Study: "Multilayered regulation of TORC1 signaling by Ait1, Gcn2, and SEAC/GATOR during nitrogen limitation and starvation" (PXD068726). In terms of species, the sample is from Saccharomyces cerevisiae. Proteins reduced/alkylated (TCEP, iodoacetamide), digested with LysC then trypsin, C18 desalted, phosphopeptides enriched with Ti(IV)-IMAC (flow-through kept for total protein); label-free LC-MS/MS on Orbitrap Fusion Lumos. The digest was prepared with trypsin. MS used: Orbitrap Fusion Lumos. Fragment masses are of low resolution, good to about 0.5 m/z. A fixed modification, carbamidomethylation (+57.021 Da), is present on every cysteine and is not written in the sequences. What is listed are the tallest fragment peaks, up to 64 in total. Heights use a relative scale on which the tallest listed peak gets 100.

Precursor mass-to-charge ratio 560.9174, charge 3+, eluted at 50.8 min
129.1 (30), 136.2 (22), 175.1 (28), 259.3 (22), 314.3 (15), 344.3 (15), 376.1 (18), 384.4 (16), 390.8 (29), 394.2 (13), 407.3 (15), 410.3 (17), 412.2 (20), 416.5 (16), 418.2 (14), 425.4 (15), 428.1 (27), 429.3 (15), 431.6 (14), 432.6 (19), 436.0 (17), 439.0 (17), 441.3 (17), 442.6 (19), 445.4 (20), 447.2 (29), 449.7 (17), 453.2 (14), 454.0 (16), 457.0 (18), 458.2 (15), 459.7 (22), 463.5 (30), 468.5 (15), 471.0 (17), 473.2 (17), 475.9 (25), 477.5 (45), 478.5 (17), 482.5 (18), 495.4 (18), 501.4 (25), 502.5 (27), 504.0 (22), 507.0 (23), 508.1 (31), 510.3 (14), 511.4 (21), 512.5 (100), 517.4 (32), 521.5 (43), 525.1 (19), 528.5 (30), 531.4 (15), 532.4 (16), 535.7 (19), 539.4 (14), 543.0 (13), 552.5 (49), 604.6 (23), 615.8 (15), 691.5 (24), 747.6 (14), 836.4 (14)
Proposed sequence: TSNYDANGS(ph)SSTIKR
How sure: weak, 50%
Could also be: TS(ph)NYDANGSSSTIKR, very weak, 20%; T(ph)SNYDANGSSSTIKR, very weak, 10%; TSNYDANGSS(ph)STIKR, very weak, 5%
Same sequence; the site is what is uncertain.
Taxon: Saccharomyces cerevisiae
Annotated peaks under the best match:
ion	m/z
y4	517.4
prec-H3PO4^3+	528.5
y1	175.1
y6	691.5
y5	604.6
imm Y	136.2
b8^2+	412.2
y3	416.5
b10^2+	539.4